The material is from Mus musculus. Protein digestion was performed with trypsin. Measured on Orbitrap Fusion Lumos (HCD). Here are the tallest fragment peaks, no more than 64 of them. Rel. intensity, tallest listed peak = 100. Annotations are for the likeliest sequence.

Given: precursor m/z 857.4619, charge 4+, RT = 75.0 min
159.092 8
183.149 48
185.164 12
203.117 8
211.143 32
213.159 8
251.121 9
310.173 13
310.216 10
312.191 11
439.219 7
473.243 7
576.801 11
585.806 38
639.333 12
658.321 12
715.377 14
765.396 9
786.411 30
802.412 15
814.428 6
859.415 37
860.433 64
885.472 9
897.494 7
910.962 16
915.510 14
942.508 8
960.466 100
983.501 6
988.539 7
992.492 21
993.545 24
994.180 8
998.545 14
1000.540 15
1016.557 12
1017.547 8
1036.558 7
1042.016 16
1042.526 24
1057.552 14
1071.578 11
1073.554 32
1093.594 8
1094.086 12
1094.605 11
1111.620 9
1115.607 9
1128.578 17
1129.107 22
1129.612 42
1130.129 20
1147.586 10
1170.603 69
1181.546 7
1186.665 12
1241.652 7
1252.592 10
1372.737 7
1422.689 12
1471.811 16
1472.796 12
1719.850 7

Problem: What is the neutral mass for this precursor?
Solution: Taking the proton mass 1.00728 off the m/z and then multiplying by 4 gives 3425.818 Da.

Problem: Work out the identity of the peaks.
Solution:
* 159.092 = Imm-W
* 183.149 = internal PL-CO
* 185.164 = a2
* 211.143 = internal PL
* 213.159 = b2
* 310.173 = y2
* 312.191 = internal PIT
* 439.219 = y3
* 576.801 = y10-H2O^2
* 585.806 = y10^2
* 639.333 = y5
* 859.415 = y7
* 897.494 = b9-H2O
* 915.510 = b9
* 960.466 = y8
* 998.545 = b10-H2O
* 1016.557 = b10
* 1036.558 = b19^2
* 1073.554 = y9
* 1093.594 = b21^2
* 1094.086 = b21^2 iso1
* 1111.620 = b11-H2O
* 1129.107 = b22^2
* 1129.612 = b22^2 iso1
* 1170.603 = y10
* 1186.665 = b12
* 1241.652 = y11
* 1372.737 = b13
* 1471.811 = b14

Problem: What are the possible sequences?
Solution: IVDSGKTTITIGWVKPLFDGGAPITGYTVEYK (prob. 99%)